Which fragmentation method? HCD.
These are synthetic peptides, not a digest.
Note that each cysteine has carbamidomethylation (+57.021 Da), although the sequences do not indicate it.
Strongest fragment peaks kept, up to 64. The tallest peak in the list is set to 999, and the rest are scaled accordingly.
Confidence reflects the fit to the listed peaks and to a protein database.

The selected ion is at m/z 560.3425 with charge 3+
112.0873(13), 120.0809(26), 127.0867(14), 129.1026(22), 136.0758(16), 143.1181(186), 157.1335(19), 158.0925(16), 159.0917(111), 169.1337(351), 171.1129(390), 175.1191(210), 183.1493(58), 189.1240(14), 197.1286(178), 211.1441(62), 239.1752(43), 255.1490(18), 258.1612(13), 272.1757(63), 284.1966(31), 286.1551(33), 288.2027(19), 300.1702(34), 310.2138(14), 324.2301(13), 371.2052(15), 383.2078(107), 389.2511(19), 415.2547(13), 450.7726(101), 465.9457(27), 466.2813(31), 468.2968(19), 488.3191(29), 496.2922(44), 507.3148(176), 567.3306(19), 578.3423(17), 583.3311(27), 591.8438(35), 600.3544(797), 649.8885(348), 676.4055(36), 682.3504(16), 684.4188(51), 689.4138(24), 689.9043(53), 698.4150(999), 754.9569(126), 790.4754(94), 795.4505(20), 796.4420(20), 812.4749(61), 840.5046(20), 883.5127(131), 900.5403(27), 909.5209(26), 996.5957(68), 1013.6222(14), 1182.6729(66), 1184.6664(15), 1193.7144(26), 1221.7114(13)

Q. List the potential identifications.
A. VALPVWLAQGRVTIR
Probability: 99%

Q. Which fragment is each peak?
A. y1 175.1191, y2 288.2027, y3 389.2511, y4 488.3191, y7(2+) 415.2547, y8 900.5403, y8(2+) 450.7726, y9 1013.6222, y9(2+) 507.3148, y10(2+) 600.3544, y11(2+) 649.8885, y12(2+) 698.4150, y12(3+) 465.9457, y13(2+) 754.9569, y14(2+) 790.4754, b2 171.1129, b3 284.1966, y1-17 158.0925, y6-17 684.4188, y7-17 812.4749, y8-17 883.5127, y9-17 996.5957, y10-17 1182.6729, y10-17(2+) 591.8438, y12-18(2+) 689.4138, y12-17(2+) 689.9043, a2 143.1181, PV-28 internal 169.1337, LP-28 internal 183.1493, PV internal 197.1286, LP internal 211.1441, VW-28 internal 258.1612, WL-28 internal 272.1757, VW internal 286.1551, WL internal 300.1702, LPV internal 310.2138, WLA internal 371.2052, PVW internal 383.2078, LPVW internal 496.2922, PVWLA internal 567.3306, immonium R-17 112.0873, immonium W 159.0917, y12(3+) isotope 466.2813